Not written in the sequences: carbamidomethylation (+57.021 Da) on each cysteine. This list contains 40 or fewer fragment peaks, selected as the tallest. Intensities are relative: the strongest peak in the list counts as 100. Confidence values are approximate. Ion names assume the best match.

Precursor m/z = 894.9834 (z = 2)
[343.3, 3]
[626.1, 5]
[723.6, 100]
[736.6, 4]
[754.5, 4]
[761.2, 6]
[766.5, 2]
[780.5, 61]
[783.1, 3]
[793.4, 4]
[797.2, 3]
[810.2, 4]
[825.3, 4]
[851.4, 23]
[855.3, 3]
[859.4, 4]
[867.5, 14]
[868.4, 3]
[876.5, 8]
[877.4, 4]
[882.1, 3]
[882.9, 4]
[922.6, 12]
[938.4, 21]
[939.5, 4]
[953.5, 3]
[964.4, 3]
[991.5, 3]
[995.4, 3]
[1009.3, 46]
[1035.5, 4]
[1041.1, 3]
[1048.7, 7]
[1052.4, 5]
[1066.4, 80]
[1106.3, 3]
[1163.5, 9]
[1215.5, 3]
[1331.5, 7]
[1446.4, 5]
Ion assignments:
* 723.6 = y7
* 780.5 = y8 +G
* 851.4 = y9 +A
* 922.6 = y10 +A
* 1035.5 = y11 +L
* 859.4 = y19^2
* 754.5 = b9
* 867.5 = b10 +L
* 938.4 = b11 +A
* 1009.3 = b12 +A
* 1066.4 = b13 +G
* 1331.5 = b16 +PPA
* 991.5 = b12-H2O
* 1163.5 = y13 or b14
* 868.4 = b10 13C
* 939.5 = b11 13C
Candidate peptides:
- AGLEALAGALAAGPPADPAR - 0.99
Formula: C78H129N23O25
Error: -0.4 ppm
Intensity explained: 81%
Bonds covered: 7 of 19
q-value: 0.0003
Stretches of unproven order: G2-A9, P14-A16, D17-R20

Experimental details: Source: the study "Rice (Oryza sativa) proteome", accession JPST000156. The sample analysed here came from Oryza sativa. The peptides come from proteins digested with trypsin. Source instrument: LTQ Orbitrap. Fragment masses are of low resolution, good to about 0.5 m/z.